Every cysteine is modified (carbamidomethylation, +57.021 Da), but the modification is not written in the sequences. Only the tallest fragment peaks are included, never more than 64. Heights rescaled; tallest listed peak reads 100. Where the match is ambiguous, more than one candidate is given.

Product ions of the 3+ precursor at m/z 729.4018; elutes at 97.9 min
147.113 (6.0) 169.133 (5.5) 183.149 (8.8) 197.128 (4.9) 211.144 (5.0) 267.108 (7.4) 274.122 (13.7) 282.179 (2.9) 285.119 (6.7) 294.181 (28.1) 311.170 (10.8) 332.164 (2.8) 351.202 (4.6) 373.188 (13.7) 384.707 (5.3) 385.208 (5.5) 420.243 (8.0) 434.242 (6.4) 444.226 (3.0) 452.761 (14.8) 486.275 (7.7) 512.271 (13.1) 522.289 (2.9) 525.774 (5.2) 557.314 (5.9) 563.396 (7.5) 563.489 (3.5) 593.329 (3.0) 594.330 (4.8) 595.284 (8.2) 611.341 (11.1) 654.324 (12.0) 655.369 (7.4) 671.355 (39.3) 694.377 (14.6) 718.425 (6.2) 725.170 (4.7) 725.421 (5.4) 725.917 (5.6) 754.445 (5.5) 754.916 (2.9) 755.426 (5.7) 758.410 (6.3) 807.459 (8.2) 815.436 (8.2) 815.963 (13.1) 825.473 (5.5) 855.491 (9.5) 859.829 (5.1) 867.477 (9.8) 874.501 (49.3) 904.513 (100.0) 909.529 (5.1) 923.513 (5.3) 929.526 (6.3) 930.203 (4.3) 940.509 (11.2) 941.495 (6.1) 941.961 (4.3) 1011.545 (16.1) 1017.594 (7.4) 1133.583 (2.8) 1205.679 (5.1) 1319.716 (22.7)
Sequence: ICVIANPVNSTIPITAEVFK [high, 99%]
Modified residues: only the fixed ones; Theoretical neutral mass: 2185.1817 Da; Share of listed intensity explained: 58%; Cleavages seen: 16 of 19; Taxon: Homo sapiens; Measured neutral mass: 2185.184 Da
Explained peaks:
147.113 (6.0) [y1] 169.133 (5.5) [?] 183.149 (8.8) [internal IP-CO] 197.128 (4.9) [y3 2+] 211.144 (5.0) [internal IP] 267.108 (7.4) [?] 274.122 (13.7) [b2] 282.179 (2.9) [?] 285.119 (6.7) [?] 294.181 (28.1) [y2] 311.170 (10.8) [internal NPV] 332.164 (2.8) [?] 351.202 (4.6) [?] 373.188 (13.7) [b3] 384.707 (5.3) [?] 385.208 (5.5) [?] 420.243 (8.0) [?] 434.242 (6.4) [?] 444.226 (3.0) [internal CVIA] 452.761 (14.8) [y8 2+] 486.275 (7.7) [b4] 512.271 (13.1) [internal PITAE] 522.289 (2.9) [y4] 525.774 (5.2) [?] 557.314 (5.9) [b5] 563.396 (7.5) [?] 563.489 (3.5) [?] 593.329 (3.0) [y5] 594.330 (4.8) [y11-H2O 2+] 595.284 (8.2) [?] 611.341 (11.1) [internal PITAEV] 654.324 (12.0) [b6-NH3] 655.369 (7.4) [?] 671.355 (39.3) [b6] 694.377 (14.6) [y6] 718.425 (6.2) [?] 725.170 (4.7) [?] 725.421 (5.4) [?] 725.917 (5.6) [?] 754.445 (5.5) [?] 754.916 (2.9) [?] 755.426 (5.7) [?] 758.410 (6.3) [?] 807.459 (8.2) [y7] 815.436 (8.2) [y15 2+] 815.963 (13.1) [?] 825.473 (5.5) [?] 855.491 (9.5) [?] 859.829 (5.1) [?] 867.477 (9.8) [b8] 874.501 (49.3) [?] 904.513 (100.0) [y8] 909.529 (5.1) [?] 923.513 (5.3) [?] 929.526 (6.3) [?] 930.203 (4.3) [?] 940.509 (11.2) [?] 941.495 (6.1) [?] 941.961 (4.3) [?] 1011.545 (16.1) [?] 1017.594 (7.4) [y9] 1133.583 (2.8) [?] 1205.679 (5.1) [y11] 1319.716 (22.7) [y12]

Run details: The biological source of the sample is Homo sapiens. Recorded for this sample: strain: NB4; material: cells; medium: RPMI-1640; method: label-free nanoLC-MS/MS, Q Exactive, Top10 HCD. Fragmentation = HCD.